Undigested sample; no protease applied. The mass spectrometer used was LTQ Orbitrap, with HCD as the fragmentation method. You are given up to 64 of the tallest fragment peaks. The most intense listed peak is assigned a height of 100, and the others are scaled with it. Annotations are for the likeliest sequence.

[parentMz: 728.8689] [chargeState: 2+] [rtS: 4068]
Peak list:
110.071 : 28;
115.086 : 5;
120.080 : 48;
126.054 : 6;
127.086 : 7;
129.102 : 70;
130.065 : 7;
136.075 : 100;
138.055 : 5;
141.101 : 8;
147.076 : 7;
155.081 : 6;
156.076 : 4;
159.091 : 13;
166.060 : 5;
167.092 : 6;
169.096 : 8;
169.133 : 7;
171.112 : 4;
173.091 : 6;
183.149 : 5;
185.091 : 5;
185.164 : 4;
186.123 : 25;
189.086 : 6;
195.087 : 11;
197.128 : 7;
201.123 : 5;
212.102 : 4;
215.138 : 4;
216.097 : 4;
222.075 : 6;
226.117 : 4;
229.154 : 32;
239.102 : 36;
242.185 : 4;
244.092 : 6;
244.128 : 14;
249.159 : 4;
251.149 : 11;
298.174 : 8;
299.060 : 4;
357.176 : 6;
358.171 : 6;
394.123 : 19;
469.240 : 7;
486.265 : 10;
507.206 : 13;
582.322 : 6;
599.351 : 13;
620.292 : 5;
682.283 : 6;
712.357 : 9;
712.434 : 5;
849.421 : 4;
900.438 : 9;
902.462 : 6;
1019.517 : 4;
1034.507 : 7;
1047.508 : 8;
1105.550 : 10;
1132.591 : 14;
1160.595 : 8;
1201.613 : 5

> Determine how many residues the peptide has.
The peptide is 13 residues long.

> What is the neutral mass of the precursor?
That works out to 1455.723 Da: (m/z − 1.00728) × 2.

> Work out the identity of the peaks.
mz,ion
239.102,y2 +YG
394.123,b3 +DDY
507.206,b4 +L
620.292,b5 +L
849.421,b7 +KT
1034.507,b9 +AN
1105.550,b10 +A
902.462,b8-H2O
1201.613,b11-NH3
358.171,TANA internal
136.075,immonium Y

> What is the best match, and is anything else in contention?
1) DDYLLKTANAIYG (0.99)

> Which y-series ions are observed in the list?
y2.

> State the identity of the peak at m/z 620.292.
m/z 620.292 is assigned as b5, that is, the first 5 residues (DDYLL), charge 1+.